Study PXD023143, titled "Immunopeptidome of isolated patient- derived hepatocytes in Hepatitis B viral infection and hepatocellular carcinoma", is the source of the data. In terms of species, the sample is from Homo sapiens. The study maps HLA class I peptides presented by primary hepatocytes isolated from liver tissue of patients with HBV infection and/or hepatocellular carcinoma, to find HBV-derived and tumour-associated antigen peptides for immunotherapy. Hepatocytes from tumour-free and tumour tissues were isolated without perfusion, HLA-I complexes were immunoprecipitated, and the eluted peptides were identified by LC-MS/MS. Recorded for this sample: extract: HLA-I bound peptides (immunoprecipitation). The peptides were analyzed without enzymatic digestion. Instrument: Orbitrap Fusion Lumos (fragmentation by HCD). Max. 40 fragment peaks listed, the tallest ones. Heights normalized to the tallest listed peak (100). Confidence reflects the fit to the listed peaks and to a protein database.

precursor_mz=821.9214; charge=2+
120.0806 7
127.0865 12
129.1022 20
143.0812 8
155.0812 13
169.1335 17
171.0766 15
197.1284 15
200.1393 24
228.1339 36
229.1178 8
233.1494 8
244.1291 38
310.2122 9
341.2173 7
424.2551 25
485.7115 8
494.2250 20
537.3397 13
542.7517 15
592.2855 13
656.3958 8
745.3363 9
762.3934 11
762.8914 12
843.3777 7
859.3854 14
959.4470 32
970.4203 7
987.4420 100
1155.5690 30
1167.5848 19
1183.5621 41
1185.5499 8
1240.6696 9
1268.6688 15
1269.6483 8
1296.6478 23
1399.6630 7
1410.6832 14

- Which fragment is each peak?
  y2 +IT = 233.1494, y6 = 656.3958, b7 = 745.3363, b8 +N = 859.3854, b9 +Q = 987.4420, b9++ = 494.2250, b10++ +P = 542.7517, b11 +V = 1183.5621, b11++ = 592.2855, b12 +L = 1296.6478, b13 +N = 1410.6832, b14++ +I = 762.3934, b9-NH3 = 970.4203, b9-NH3++ = 485.7115, a9 = 959.4470, a11 = 1155.5690, int. PV-CO = 169.1335, int. PV = 197.1284, int. LN-CO = 200.1393, int. LN = 228.1339, int. PVL = 310.2122, int. LNI = 341.2173, int. PVLN = 424.2551, int. PVLNI = 537.3397, b14++ isotope = 762.8914

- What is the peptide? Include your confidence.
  {"SMANRGQNQPVLNIT": 0.99}